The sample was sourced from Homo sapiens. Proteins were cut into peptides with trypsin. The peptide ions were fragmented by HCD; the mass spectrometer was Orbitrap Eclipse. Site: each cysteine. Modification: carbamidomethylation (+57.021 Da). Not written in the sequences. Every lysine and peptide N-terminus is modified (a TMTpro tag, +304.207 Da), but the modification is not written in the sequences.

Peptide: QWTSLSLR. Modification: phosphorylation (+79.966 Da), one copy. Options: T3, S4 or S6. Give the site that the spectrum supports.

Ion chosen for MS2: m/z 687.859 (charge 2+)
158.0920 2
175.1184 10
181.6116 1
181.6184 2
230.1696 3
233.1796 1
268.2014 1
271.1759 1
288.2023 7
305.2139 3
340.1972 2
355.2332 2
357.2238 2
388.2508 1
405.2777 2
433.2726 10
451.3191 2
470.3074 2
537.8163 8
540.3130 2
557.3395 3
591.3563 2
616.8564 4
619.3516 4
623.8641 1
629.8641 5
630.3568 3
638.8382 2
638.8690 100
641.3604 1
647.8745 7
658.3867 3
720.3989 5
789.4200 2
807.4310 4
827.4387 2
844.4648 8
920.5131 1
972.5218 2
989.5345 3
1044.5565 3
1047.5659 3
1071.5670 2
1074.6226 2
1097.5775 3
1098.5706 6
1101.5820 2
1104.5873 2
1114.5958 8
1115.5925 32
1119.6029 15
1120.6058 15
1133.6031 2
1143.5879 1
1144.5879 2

Modification site S6, peptide QWTSLS(ph)LR. The observation of b4 at 807.4310 and b5 at 920.5131 is consistent with S6 and inconsistent with S4. Evidence: b3 at 720.3989, b4 at 807.4310 and b5 at 920.5131. Fits S6. Does not fit T3.

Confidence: 0.99
Peaks accounted for:
638.8690,prec-H3PO4²⁺
175.1184,y1
433.2726,b1
844.4648,y7-H3PO4
288.2023,y2
720.3989,b3
807.4310,b4
619.3516,b2
658.3867,y6-H3PO4
989.5345,b6-H3PO4
557.3395,y5-H3PO4
305.2139,whole tag
357.2238,y3-H3PO4
470.3074,y4-H3PO4
158.0920,y1-NH3
789.4200,b4-H2O
405.2777,a1
591.3563,a2
920.5131,b5
271.1759,y2-NH3